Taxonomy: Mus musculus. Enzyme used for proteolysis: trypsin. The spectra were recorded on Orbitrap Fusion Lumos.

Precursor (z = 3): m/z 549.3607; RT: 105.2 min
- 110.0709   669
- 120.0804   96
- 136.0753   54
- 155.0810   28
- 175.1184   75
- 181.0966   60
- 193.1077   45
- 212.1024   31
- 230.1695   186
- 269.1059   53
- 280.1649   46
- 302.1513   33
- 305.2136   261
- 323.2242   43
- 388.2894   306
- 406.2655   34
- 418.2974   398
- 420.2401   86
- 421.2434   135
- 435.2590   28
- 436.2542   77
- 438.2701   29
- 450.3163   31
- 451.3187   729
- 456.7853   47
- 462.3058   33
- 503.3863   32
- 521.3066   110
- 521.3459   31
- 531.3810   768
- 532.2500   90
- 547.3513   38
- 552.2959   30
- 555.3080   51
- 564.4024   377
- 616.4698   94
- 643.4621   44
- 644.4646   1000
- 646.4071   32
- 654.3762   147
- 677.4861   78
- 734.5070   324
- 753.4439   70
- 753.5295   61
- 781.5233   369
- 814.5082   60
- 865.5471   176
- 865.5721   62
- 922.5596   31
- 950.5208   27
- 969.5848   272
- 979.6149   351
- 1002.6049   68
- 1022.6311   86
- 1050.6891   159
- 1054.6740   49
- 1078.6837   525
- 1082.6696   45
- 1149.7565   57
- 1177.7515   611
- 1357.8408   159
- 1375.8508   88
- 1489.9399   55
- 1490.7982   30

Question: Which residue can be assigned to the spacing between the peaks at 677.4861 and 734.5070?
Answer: The residue mass of glycine (G) is 57.0215, which matches the gap of 57.0209.

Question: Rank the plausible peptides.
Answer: [TMTpro]-LLIHMGLLK[TMTpro] (firm, 99%)

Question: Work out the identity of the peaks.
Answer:
  451.3187 y1 +K[TMTpro]
  564.4024 y2 +L
  677.4861 y3 +L
  734.5070 y4 +G
  865.5471 y5 +M
  1002.6049 y6 +H
  418.2974 b1 +[TMTpro]-L
  531.3810 b2 +L
  644.4646 b3 +I
  781.5233 b4 +H
  456.7853 b5++ +M
  969.5848 b6 +G
  1082.6696 b7 +L
  1177.7515 b8-H2O
  503.3863 a2
  616.4698 a3
  753.5295 a4
  1054.6740 a7
  269.1059 int(HM)
  302.1513 int(MGL)
  110.0709 imm(H)
  305.2136 tag ion

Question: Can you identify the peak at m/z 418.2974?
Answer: For m/z 418.2974, the assignment is b1: the first residue (L), charge 1+.